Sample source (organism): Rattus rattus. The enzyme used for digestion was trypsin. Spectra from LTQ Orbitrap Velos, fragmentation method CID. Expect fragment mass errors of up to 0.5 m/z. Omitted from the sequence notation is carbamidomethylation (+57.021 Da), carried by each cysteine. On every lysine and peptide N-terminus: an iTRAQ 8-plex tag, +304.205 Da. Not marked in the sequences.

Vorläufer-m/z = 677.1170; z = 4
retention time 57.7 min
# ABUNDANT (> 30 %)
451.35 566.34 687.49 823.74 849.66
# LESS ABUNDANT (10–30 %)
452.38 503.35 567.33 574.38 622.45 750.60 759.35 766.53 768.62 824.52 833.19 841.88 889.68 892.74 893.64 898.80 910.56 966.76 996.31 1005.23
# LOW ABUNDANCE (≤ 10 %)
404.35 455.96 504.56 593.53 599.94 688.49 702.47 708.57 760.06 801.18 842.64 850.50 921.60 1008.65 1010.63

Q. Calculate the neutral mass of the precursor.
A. By the relation M = (m/z − 1.00728) × 4, M is 2704.439 Da.

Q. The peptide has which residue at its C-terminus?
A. Lysine (K).

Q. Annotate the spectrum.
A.
m/z 451.35: y1
m/z 566.34: y2
m/z 766.53: y4
m/z 823.74: y5
m/z 910.56: y6
m/z 455.96: y6(2+)
m/z 801.18: y12(2+)
m/z 849.66: y13(2+)
m/z 966.76: y15(2+)
m/z 404.35: b1
m/z 503.35: b2
m/z 574.38: b3
m/z 687.49: b4
m/z 921.60: b6
m/z 1008.65: b7
m/z 768.62: b12(2+)
m/z 841.88: b13(2+)
m/z 898.80: b14(2+)
m/z 833.19: b13-H2O(2+)
m/z 889.68: b14-H2O(2+)
m/z 1005.23: b17-H2O(2+)
m/z 452.38: y1+i
m/z 567.33: y2+i
m/z 688.49: b4+i

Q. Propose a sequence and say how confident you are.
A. VVALSM(+15.99)SPVDDTFISGSLDK (near certain)

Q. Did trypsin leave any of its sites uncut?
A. It has none.

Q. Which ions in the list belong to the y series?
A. y1, y2, y4, y5, y6, y12, y13 and y15.

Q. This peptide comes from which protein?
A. WD repeat-containing protein 82 (Wdr82, M0R565, Rattus norvegicus), residues 110 to 129.

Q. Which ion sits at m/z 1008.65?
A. The ion b7 gives the peak at m/z 1008.65; it corresponds to the first 7 residues (VVALSMS), charge 1+.